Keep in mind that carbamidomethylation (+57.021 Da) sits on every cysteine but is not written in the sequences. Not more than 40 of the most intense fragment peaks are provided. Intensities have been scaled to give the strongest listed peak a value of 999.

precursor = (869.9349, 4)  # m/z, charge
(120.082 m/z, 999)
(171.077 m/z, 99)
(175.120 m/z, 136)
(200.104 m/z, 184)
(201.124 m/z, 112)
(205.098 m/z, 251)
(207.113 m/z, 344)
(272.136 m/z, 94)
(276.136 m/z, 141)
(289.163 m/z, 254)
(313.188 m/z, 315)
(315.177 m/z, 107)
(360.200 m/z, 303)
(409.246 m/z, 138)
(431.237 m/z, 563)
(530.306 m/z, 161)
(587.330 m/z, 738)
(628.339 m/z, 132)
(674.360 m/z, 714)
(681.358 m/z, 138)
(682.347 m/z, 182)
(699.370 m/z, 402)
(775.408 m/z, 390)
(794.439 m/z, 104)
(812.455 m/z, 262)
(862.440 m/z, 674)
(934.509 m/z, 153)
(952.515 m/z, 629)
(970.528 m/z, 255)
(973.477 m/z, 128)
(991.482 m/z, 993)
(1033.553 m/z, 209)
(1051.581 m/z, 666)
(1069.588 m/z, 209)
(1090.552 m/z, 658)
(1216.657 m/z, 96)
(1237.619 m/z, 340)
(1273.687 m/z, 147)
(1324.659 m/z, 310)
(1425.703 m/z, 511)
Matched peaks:
ion	m/z
y1	175.120
y3	289.163
y4	360.200
y5	431.237
y6	530.306
y7	587.330
y8	674.360
y9	775.408
y10	862.440
y11	991.482
y12	1090.552
y13	1237.619
y14	1324.659
y15	1425.703
b2	200.104
b3	313.188
b7	699.370
b8	812.455
b10	970.528
b11	1069.588
b12	1216.657
b13	1273.687
y3-17	272.136
y11-18	973.477
b4-17	409.246
b7-18	681.358
b7-17	682.347
b8-18	794.439
b10-18	952.515
b11-18	1051.581
LS internal	201.124
FG internal	205.098
FGA internal	276.136
F immonium	120.082
Call: QALLSDAIGTVFGAMMGTSTVTSFVESTSGVAAGGR
Conf.: 99%
PTMs: none; Formula: C148H242N40O52S2; Calculated mass: 3475.6963 Da; Precursor mass error: +4.1 ppm; Share of listed intensity explained: 92%; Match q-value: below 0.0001; Protein: MFS transporter, AGZA family, xanthine/uracil permease (HMPREF9195_00191, A0AA87NNU5); Precursor neutral mass: 3475.710 Da; Residues the ladder does not order: Q1-A2, L4-A7, G9-T10, A14-V21

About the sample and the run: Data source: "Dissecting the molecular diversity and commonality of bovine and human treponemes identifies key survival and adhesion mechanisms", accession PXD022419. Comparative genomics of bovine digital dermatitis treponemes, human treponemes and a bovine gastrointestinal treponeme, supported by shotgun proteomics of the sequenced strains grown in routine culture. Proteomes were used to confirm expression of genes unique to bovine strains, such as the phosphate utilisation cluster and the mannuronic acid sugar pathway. Digestion of the proteins employed trypsin. MS/MS acquired on Q Exactive.